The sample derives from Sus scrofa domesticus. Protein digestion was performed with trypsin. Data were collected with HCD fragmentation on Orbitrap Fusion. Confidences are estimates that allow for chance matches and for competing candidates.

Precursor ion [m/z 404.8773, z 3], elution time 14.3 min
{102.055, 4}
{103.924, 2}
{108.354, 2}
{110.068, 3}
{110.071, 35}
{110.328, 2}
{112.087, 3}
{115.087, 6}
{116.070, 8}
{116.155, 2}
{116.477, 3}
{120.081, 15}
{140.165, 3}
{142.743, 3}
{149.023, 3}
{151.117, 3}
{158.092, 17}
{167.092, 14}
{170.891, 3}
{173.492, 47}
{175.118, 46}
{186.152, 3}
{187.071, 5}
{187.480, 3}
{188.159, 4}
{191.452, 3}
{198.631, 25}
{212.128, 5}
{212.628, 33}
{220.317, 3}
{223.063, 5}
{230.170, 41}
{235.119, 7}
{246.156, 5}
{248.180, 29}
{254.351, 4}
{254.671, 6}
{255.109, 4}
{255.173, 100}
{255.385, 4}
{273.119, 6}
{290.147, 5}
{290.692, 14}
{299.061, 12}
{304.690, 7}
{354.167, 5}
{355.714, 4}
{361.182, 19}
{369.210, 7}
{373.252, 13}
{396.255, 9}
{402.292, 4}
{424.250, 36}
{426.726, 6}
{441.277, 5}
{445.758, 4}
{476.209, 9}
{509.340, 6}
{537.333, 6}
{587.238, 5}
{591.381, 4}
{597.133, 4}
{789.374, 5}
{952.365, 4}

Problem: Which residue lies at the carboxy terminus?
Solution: Arginine, i.e. R.

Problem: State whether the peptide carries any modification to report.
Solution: Yes, list a TMT 6/10/11-plex tag on the N-terminus and carbamidomethylation on H1.

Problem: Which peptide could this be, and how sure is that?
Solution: [TMT6plex]-H[Carbamidomethyl]IAEDADR
Reliability: probable, 90%
Other contenders: none in contention

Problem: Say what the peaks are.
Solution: [(102.055, "imm E"), (110.071, "imm H"), (112.087, "imm R-NH3"), (158.092, "y(1)-NH3"), (175.118, "y(1)"), (212.628, "b(1) 2+"), (230.170, "whole tag"), (273.119, "y(2)-NH3"), (290.147, "y(2)"), (304.690, "b(3) 2+"), (361.182, "y(3)"), (369.210, "b(4) 2+"), (396.255, "a(1)"), (424.250, "b(1)"), (426.726, "b(5) 2+"), (476.209, "y(4)"), (509.340, "a(2)"), (537.333, "b(2)"), (587.238, "y(5)-H2O"), (789.374, "y(7)")]

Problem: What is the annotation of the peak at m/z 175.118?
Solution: The annotation at m/z 175.118 is y(1), which stands for the last residue (R), charge 1+.